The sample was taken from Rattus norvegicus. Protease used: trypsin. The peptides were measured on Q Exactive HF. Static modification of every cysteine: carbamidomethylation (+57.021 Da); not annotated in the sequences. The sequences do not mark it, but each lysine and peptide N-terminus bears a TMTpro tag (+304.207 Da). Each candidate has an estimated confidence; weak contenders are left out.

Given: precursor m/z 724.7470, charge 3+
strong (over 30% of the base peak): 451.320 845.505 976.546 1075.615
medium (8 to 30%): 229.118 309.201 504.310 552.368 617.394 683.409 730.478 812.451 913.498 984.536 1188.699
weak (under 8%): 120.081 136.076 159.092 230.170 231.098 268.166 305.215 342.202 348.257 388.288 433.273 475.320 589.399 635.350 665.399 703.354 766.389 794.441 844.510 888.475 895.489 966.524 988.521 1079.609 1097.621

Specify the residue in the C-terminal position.
K, lysine.

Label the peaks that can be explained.
451.320 y1 | 552.368 y2 | 683.409 y3 | 812.451 y4 | 913.498 y5 | 984.536 y6 | 1097.621 y7 | 433.273 b1 | 504.310 b2 | 617.394 b3 | 730.478 b4 | 845.505 b5 | 976.546 b6 | 1075.615 b7 | 1188.699 b8 | 665.399 y3-H2O | 794.441 y4-H2O | 895.489 y5-H2O | 966.524 y6-H2O | 1079.609 y7-H2O | 589.399 a3 | 229.118 int(ID) | 231.098 int(TE) | 342.202 int(IID) | 305.215 tag ion

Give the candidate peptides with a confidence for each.
QAIIDMVLATEMTK [0.99]

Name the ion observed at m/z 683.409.
Identity of m/z 683.409: y3 - the last 3 residues (MTK), charge 1+.